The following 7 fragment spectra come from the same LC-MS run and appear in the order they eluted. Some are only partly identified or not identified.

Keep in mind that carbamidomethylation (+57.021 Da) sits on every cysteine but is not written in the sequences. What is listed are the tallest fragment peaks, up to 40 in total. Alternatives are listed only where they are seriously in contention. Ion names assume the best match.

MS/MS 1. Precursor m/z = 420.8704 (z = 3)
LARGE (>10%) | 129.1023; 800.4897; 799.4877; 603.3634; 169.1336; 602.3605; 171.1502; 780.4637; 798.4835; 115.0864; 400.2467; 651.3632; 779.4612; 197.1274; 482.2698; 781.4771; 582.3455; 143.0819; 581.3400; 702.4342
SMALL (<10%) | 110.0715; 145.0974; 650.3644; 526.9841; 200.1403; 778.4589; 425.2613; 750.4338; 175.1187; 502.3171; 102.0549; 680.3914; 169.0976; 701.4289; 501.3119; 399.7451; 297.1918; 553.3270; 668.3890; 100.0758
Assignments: 175.1187 y1 +R; 425.2613 y3 +HL; 553.3270 y4 +Q; 145.0974 a2; 102.0549 immonium E; 110.0715 immonium H
Candidate peptides: {"ATEENYQHLR": "90%"}
Molecular formula: C53H81N17O19
Precursor mass error: -0.1 ppm
Neutral mass: 1259.589 Da
Order taken from the database: A1-Y6, H8-L9
Probably mixed in: VVRPEPAKPVTTRPK (4+), giving 501.3119 y4; 581.3400 b5; 602.3605 y5; 701.4289 y6; 798.4835 y7

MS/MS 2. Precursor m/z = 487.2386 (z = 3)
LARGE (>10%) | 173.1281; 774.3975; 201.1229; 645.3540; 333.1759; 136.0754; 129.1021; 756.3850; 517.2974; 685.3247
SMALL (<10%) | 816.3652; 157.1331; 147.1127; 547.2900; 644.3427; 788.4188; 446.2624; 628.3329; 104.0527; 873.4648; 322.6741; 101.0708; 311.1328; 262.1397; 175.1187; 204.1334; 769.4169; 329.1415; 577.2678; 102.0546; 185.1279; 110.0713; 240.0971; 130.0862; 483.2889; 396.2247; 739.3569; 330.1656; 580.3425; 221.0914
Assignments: 147.1127 y1 +K; 547.2900 y5; 644.3427 y6 +P; 322.6741 y6^2; 685.3247 b6; 816.3652 b7 +M; 129.1021 y1-H2O; 130.0862 y1-NH3; 483.2889 y5-CH4SO; 580.3425 y6-CH4SO; 101.0708 immonium Q; 102.0546 immonium E; 104.0527 immonium M
Candidate peptides: {"VQRGDEMPPGVM(+15.99)K": "90%"}
Molecular formula: C60H102N18O20S2
Precursor mass error: -1.3 ppm
Neutral mass: 1458.694 Da
Order taken from the database: V1-E6, P9-M12
Probably mixed in: TVEQAIADK (2+), giving 201.1229 b2; 262.1397 y2; 330.1656 b3; 333.1759 y3; 446.2624 y4; 517.2974 y5; 645.3540 y6; 774.3975 y7; 873.4648 y8

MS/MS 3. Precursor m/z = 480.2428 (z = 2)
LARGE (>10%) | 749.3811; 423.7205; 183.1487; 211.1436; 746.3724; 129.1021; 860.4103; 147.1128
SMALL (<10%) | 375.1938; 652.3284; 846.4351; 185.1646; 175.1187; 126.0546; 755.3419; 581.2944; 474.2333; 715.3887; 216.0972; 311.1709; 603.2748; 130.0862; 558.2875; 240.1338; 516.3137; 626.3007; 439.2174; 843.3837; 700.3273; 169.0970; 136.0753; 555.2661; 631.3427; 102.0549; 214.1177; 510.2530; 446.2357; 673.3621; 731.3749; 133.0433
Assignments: 175.1187 y1 +R; 516.3137 y4 +ELV; 631.3427 y5 +D; 746.3724 y6 +D; 860.4103 y7 +N; 214.1177 b2 +VN; 843.3837 y7-NH3; 102.0549 immonium E
Candidate peptides: {"VNDDELVR": "90%"}
Molecular formula: C39H66N12O16
Precursor mass error: -1.0 ppm
Neutral mass: 958.471 Da
Order taken from the database: E5-V7
Probably mixed in: LPPAAAYEK (2+), giving 147.1128 y1; 211.1436 b2; 439.2174 y3; 510.2530 y4; 581.2944 y5; 652.3284 y6; 749.3811 y7; 846.4351 y8

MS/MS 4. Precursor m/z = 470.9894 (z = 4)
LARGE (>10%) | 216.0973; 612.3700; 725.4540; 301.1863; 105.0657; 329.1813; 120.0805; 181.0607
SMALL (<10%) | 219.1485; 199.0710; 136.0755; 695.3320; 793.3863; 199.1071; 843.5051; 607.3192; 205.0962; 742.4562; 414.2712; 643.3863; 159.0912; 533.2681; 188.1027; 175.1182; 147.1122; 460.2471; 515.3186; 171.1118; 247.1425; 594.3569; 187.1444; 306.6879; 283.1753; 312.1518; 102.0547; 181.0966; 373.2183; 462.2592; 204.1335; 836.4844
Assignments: 175.1182 y1 +R; 102.0547 immonium E
Candidate peptides: {"DEQTHLLPETDADLKR": "45%"}
Neutral mass: 1879.928 Da
Probably mixed in: SQLPTLPGK (2+), giving 147.1122 y1; 204.1335 y2; 216.0973 b2; 301.1863 y3; 329.1813 b3; 414.2712 y4; 515.3186 y5; 612.3700 y6; 725.4540 y7

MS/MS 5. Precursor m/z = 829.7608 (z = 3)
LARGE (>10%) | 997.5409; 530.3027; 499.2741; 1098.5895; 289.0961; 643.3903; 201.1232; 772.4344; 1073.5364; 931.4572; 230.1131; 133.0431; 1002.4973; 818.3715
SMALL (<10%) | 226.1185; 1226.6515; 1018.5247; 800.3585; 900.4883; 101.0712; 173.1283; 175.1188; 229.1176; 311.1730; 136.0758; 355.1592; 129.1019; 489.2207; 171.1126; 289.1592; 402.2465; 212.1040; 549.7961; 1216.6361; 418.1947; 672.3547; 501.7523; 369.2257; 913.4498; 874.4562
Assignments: 175.1188 y1 +R; 289.1592 y2 +N; 402.2465 y3 +L; 530.3027 y5 +GA; 643.3903 y6 +L; 772.4344 y7 +E; 900.4883 y8 +Q; 997.5409 y9 +P; 499.2741 y9^2; 1098.5895 y10 +T; 549.7961 y10^2; 1226.6515 y11 +Q; 289.0961 b3 +AGC; 489.2207 b5 +LS; 818.3715 b8 +DTL; 931.4572 b9 +L; 1002.4973 b10 +A; 1073.5364 b11 +A; 800.3585 b8-H2O; 913.4498 b9-H2O; 101.0712 a2; 171.1126 LG internal; 173.1283 LS-CO internal; 201.1232 LS internal; 212.1040 TQ-H2O internal; 226.1185 PQ internal; 230.1131 TQ internal; 355.1592 PQE internal; 418.1947 STQT internal; 133.0431 immonium C(cam)
Candidate peptides: {"AGCLSDTLLAASTQTPQELGALNR": "90%"}
Molecular formula: C103H175N31O38S
Precursor mass error: +6.9 ppm
Neutral mass: 2486.261 Da
Order taken from the database: A1-C3, L4-S5, D6-L8, S12-T13, G20-A21

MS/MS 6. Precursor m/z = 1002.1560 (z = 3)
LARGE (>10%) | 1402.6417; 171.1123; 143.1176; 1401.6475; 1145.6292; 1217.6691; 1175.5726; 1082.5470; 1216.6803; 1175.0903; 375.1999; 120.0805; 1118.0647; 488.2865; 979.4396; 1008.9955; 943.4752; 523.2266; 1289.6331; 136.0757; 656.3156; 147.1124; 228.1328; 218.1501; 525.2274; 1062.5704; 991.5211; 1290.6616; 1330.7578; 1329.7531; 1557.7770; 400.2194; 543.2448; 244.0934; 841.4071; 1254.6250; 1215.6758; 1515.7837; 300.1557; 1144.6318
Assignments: 147.1124 y1 +K; 218.1501 y2 +A; 1557.7770 y15; 943.4752 y19^2; 1008.9955 y20^2 +M; 1082.5470 y21^2 +F; 1118.0647 y22^2 +A; 1175.0903 y23^2 +N; 171.1123 b2 +GL; 300.1557 b3 +E; 543.2448 b6 +GAD; 656.3156 b7 +L; 841.4071 b9 +NA; 525.2274 b6-H2O; 143.1176 a2; 228.1328 LN internal; 244.0934 GAD internal; 120.0805 immonium F
Candidate peptides: {"GLEGADLNAFMASGITSDHELTSGADLLAK": "90%"}
Molecular formula: C128H206N34O47S
Precursor mass error: -1.1 ppm
Neutral mass: 3003.446 Da
Order taken from the database: G1-L2, G4-D6, A12-I15, T16-L28

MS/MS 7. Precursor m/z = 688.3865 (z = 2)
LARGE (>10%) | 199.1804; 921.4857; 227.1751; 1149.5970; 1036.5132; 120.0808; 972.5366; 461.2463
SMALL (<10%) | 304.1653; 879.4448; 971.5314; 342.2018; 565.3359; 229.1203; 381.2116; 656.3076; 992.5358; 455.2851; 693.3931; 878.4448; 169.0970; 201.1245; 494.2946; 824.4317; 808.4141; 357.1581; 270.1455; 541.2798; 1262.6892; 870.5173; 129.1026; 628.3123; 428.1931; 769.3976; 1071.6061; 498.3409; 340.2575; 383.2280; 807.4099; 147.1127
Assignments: 147.1127 y1 +K; 381.2116 y3 +SF; 494.2946 y4 +L; 565.3359 y5 +A; 693.3931 y6 +Q; 824.4317 y7 +M; 921.4857 y8 +P; 461.2463 y8^2; 1036.5132 y9 +D; 1149.5970 y10 +I; 1262.6892 y11 +I; 227.1751 b2 +II; 340.2575 b3 +I; 455.2851 b4 +D; 129.1026 y1-H2O; 807.4099 y7-NH3; 199.1804 a2; 201.1245 LS internal; 229.1203 ID internal; 342.2018 IID internal; 357.1581 PMQ internal; 428.1931 PMQA internal; 541.2798 PMQAL internal; 628.3123 PMQALS internal; 120.0808 immonium F
Candidate peptides: {"IIIDPMQALSFK": "99%"}
Molecular formula: C64H106N14O17S
Precursor mass error: +0.2 ppm
Neutral mass: 1374.758 Da
Order taken from the database: S10-F11

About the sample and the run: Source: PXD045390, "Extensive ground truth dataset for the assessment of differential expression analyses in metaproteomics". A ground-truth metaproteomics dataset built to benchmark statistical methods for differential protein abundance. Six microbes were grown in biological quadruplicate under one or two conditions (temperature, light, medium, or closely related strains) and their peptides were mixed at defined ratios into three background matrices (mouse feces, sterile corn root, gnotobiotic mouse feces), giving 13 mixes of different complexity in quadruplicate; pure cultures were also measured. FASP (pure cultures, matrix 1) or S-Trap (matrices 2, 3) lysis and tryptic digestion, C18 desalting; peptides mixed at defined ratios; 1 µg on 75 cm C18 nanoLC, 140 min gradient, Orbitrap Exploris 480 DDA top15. The protease used was trypsin. Acquisition details: instrument Orbitrap Exploris 480, fragmentation HCD.